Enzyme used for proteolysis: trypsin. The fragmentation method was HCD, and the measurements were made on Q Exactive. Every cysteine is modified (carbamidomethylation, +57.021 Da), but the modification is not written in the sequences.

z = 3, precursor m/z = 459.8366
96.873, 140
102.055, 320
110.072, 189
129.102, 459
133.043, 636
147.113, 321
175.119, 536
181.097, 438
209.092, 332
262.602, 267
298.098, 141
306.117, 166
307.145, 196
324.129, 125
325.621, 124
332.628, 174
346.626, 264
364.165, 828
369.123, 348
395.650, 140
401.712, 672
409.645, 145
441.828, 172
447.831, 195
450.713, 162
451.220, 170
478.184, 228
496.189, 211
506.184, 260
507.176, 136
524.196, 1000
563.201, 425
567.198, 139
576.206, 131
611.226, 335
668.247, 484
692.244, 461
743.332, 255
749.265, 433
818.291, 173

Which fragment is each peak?
a1 (102.055); H immonium (110.072); y1-H2O (129.102); C(cam) immonium (133.043); y1 (147.113); b2-H2O (209.092); b4++ (262.602); internal-CH (298.098); y5++ (306.117); y2 (307.145); internal-HGE (324.129); y6-H2O++ (325.621); b6-H2O++ (346.626); y3 (364.165); b3-H2O (369.123); y9++ (496.189); b4-H2O (506.184); y4-NH3 (507.176); b4 (524.196); b5-H2O (563.201); y10-H2O++ (567.198); y10++ (576.206); y5 (611.226); y6 (668.247); b6-H2O (692.244); b7-H2O (749.265)

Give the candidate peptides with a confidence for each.
EPCHGEGSCGCK
Est. probability: 99%